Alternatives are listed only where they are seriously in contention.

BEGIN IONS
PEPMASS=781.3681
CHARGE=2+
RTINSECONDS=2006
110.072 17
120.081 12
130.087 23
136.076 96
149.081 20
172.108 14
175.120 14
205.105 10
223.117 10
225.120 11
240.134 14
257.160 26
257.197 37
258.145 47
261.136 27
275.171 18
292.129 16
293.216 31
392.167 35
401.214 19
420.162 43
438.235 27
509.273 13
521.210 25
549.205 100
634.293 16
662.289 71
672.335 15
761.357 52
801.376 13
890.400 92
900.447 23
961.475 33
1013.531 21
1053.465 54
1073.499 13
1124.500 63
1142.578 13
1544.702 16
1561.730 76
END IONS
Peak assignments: 275.171 = y2 +QK, 438.235 = y3 +Y, 509.273 = y4 +A, 672.335 = y5 +Y, 801.376 = y6 +E, 900.447 = y7 +V, 1013.531 = y8 +I, 1142.578 = y9 +E, 420.162 = b4, 549.205 = b5 +E, 662.289 = b6 +I, 761.357 = b7 +V, 890.400 = b8 +E, 1053.465 = b9 +Y, 1124.500 = b10 +A, 130.087 = y1-NH3, 257.160 = y2-H2O, 258.145 = y2-NH3, 392.167 = a4, 521.210 = a5, 634.293 = a6, 1561.730 = precursor, 292.129 = internal YQ, 110.072 = immonium H, 136.076 = immonium Y
Peptide matches:
#1 (-17.03)-QGNHEIVEYAYQK, 99%
Modified residues: cyclisation to pyroglutamate on the N-terminus; Formula: C70H100N18O23; Calculated mass: 1560.7209 Da; Bonds covered: 8 of 12; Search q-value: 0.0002; Observed mass: 1560.722 Da; Order not shown by the fragments: Q1-H4, Q12-K13

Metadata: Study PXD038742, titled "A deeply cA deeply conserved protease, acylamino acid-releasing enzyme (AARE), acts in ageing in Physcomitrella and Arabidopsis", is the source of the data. Experimental condition: organism: Physcomitrella patens. Proteolytic enzyme: trypsin. Instrument: Q Exactive.